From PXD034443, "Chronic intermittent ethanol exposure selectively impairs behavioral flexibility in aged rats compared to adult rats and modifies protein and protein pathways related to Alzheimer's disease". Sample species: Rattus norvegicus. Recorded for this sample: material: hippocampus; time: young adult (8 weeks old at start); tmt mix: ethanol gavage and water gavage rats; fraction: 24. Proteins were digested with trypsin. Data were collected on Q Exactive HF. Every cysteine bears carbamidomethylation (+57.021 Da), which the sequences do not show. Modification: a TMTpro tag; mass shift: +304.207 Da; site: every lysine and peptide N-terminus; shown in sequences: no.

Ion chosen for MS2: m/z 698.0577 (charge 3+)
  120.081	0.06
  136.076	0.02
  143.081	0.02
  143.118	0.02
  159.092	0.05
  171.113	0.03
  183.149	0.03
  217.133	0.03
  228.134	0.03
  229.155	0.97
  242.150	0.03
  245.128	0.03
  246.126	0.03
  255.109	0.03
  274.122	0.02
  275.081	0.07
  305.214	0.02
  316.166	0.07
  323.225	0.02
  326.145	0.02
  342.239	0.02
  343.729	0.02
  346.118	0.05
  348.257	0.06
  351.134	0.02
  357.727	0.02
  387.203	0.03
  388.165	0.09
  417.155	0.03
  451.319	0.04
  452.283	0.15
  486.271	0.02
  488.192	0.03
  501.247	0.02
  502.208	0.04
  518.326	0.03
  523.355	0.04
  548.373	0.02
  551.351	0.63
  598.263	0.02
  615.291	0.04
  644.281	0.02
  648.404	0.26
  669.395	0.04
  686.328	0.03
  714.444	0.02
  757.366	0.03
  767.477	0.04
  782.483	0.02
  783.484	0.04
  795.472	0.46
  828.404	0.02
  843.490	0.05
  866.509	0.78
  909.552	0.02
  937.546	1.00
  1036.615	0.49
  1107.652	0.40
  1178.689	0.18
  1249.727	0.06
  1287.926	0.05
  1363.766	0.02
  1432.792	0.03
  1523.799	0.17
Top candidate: FVPFAAVAAANCINIPL (firm)
Modified residues: only the fixed ones
Calculated monoisotopic mass: 2091.1512 Da
Matched intensity: 89%
Neutral mass: 2091.151 Da
Termini: one end was not made by the enzyme
Residues whose order the peaks leave open: I13-N14, P16-L17
Fragment ions:
120.081  immonium F
143.081  int(AA)
143.118  int(AV-28)
171.113  int(AV)
217.133  int(PF-28)
228.134  int(IN)
229.155  y2
242.150  int(AAV)
245.128  int(PF)
246.126  int(CI-28)
274.122  int(CI)
275.081  int(NC)
305.214  tag ion
316.166  int(PFA)
342.239  y3
346.118  int(ANC)
387.203  int(PFAA)
388.165  int(NCI)
417.155  int(AANC)
452.283  b1
486.271  int(PFAAV)
501.247  int(CINI)
502.208  int(NCIN)
523.355  a2
551.351  b2
648.404  b3
767.477  a4
795.472  b4
866.509  b5
909.552  a6
937.546  b6
1036.615  b7
1107.652  b8
1178.689  b9
1249.727  b10
1363.766  b11
1523.799  b12